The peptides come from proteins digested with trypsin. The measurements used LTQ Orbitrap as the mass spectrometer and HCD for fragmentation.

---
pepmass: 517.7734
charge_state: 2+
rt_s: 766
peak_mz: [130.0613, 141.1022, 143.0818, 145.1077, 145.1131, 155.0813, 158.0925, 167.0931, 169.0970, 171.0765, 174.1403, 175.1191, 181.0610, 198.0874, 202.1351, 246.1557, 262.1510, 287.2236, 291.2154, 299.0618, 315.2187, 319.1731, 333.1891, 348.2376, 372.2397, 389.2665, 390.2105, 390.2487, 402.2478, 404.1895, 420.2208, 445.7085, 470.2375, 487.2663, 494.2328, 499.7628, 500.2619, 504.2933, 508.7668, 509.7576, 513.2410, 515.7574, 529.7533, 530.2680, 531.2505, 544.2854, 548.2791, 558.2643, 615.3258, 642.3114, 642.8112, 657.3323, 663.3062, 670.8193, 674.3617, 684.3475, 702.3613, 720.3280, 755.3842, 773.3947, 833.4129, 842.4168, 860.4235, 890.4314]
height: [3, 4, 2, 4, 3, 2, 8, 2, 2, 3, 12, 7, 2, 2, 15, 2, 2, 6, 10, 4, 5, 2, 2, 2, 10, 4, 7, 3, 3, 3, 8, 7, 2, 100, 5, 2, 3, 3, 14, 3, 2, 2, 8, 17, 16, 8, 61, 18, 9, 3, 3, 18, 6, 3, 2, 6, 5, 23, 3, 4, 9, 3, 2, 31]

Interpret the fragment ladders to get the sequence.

The precursor, m/z 517.7734 with charge state 2+, has neutral mass 1033.532 Da.

y ladder (C-terminus first), start = water + proton (19.018):
y1 175.1191: +156.1013 = R
y2 262.1510: +87.0319 = S
y3 333.1891: +71.0381 = A
y4 420.2208: +87.0317 = S
y5 548.2791: +128.0583 = Q
y6 663.3062: +115.0271 = D
y7 720.3280: +57.0218 = G
y8 833.4129: +113.0849 = L/I
Remainder from the last y ion to MH+: 201.13 = G with the terminal +144.10

b series | from N-terminus | start H+ (1.007):
b2 315.2187: +314.2114 = a gap that could be A + V, or G + L/I, after taking off the terminal +144.10
b3 372.2397: +57.0210 = G
b4 487.2663: +115.0266 = D
b5 615.3258: +128.0595 = Q
b6 702.3613: +87.0355 = S
b7 773.3947: +71.0334 = A
b8 860.4235: +87.0288 = S
Mass difference, last b ion to MH+ minus H2O: 156.11 = R

It matches [+144.1021]-GLGDQSASR, which is 1033.527 Da by calculation. The ladders do not distinguish L from I.

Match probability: 99%
Peak annotations: 175.1191: y1; 262.1510: y2; 333.1891: y3; 420.2208: y4; 548.2791: y5; 663.3062: y6; 720.3280: y7; 833.4129: y8; 315.2187: b2; 372.2397: b3; 487.2663: b4; 615.3258: b5; 702.3613: b6; 773.3947: b7; 860.4235: b8; 158.0925: y1-NH3; 530.2680: y5-H2O; 531.2505: y5-NH3; 684.3475: b6-H2O; 755.3842: b7-H2O; 842.4168: b8-H2O; 287.2236: a2; 674.3617: a6; 508.7668: parent-H2O^2+